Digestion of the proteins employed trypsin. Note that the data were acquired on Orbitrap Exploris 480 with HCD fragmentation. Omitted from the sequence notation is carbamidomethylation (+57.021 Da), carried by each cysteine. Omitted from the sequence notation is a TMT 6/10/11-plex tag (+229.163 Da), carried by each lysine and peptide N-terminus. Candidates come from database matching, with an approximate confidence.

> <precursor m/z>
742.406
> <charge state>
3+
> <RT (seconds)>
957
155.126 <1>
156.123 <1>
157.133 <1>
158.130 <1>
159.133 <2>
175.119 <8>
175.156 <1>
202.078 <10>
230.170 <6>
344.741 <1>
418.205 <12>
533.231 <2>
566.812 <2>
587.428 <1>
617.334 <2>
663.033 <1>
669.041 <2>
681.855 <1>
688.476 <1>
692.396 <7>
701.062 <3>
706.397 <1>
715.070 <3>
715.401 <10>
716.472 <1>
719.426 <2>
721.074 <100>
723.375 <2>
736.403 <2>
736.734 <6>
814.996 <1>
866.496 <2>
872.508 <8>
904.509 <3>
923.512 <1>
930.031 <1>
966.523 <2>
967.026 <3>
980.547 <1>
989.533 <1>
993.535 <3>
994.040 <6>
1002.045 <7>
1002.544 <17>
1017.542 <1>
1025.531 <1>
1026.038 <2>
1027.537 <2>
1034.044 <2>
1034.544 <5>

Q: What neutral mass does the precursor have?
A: 2224.196 Da, i.e. (m/z − 1.00728) × 3.

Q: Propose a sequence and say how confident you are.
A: KEM(+15.99)ETLKEDNER
Posterior probability: 0.99

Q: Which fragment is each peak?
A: y1 (175.119), y3 (418.205), y4 (533.231), y7²⁺ (566.812), y8²⁺ (617.334), y9²⁺ (681.855), b1 (587.428), b2 (716.472), b9²⁺ (904.509), b11-NH3²⁺ (1017.542), a2 (688.476), prec-CH4SO³⁺ (721.074), prec-H2O³⁺ (736.403), prec-NH3³⁺ (736.734), whole tag (230.170)

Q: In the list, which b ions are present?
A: b1, b2 and b9.

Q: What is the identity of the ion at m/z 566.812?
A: Peak at m/z 566.812, assigned y7²⁺: the last 7 residues (LKEDNER), charge 2+.